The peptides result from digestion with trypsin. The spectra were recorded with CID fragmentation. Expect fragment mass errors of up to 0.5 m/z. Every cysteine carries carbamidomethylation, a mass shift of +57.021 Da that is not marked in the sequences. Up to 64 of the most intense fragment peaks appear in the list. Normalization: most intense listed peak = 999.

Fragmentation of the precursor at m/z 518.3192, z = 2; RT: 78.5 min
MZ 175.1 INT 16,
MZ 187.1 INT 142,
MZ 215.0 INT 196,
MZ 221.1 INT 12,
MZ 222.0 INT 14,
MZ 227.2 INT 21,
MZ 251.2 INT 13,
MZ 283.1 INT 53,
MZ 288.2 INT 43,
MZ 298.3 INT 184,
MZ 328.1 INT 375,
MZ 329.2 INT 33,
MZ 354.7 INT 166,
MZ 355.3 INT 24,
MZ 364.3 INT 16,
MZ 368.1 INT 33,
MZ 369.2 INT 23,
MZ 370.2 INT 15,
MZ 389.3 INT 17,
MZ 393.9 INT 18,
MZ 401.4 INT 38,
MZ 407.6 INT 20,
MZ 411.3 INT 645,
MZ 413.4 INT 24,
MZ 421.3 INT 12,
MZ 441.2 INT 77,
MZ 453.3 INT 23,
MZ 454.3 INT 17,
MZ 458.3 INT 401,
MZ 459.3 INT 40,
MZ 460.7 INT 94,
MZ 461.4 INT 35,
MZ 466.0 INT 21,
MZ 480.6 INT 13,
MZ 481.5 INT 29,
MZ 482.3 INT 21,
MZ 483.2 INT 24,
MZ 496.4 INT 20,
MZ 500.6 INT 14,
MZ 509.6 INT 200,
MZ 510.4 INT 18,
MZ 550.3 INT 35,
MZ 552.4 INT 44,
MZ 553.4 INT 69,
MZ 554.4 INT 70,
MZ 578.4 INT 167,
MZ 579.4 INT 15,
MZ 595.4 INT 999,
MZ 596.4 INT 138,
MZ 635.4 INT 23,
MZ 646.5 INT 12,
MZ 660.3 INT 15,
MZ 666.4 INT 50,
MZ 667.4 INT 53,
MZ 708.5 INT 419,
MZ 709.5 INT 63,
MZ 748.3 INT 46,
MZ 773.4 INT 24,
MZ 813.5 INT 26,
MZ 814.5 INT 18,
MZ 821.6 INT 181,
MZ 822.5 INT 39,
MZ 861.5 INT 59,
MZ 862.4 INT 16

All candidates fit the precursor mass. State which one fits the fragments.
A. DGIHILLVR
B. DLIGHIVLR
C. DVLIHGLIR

Answer: C
b and y ions matched in the spectrum: 4 for A, 6 for B and 18 for C.

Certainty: 99%
Labelled peaks: y1 at 175.1, a2 at 187.1, b2 at 215.0, y2 at 288.2, y5^2+ at 298.3, b3 at 328.1, y6^2+ at 354.7, y3 at 401.4, y7^2+ at 411.3, b4 at 441.2, y4 at 458.3, y4 13C at 459.3, y8^2+ at 460.7, parent-H2O^2+ at 509.6, a5 at 550.3, b5 at 578.4, b5 13C at 579.4, y5 at 595.4, y5 13C at 596.4, b6 at 635.4, y6 at 708.5, y6 13C at 709.5, b7 at 748.3, y7 at 821.6, y7 13C at 822.5, b8 at 861.5, b8 13C at 862.4